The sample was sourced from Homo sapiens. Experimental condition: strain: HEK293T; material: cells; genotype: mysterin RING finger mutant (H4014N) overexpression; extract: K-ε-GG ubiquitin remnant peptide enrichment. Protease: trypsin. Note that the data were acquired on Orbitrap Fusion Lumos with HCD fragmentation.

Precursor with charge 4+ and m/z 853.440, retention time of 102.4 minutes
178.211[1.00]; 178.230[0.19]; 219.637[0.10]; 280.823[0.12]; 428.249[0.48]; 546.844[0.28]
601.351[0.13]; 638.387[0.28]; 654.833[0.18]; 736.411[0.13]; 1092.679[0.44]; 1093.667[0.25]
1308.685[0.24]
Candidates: {"INELQAELQAFK[+114.0429]SQFGALPADC[+57.0215]NIPLPPSK": "possible"}
Precursor neutral mass: 3409.731 Da
Fragment matches:
- y4, 428.249
- y6, 638.387
- y12²⁺, 654.833
- y12, 1308.685